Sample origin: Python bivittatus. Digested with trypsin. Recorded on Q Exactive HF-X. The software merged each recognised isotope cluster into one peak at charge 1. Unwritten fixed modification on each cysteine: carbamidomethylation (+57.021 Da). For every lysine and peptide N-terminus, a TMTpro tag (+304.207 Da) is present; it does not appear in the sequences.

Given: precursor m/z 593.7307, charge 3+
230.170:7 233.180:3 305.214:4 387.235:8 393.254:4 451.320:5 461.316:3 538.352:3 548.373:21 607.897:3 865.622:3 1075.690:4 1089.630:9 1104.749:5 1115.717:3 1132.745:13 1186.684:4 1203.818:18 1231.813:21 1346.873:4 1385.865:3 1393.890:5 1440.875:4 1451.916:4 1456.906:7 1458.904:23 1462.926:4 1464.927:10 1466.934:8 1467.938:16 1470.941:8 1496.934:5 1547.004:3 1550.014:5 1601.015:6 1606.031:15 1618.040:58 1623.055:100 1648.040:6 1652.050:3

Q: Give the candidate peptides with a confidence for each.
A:
1) RKPAAVPK 99%

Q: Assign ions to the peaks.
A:
451.320  y1
548.373  y2
461.316  b1
1132.745  b5
1231.813  b6
1115.717  b5-NH3
607.897  b6-NH3(2+)
865.622  a2
1104.749  a5
1203.818  a6
305.214  tag ion

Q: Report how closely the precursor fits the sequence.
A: Error -0.5 ppm vs. calculated m/z 593.7310.

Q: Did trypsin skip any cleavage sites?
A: Cleavage was missed after R1, for a total of 1.

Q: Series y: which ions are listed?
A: y1 and y2.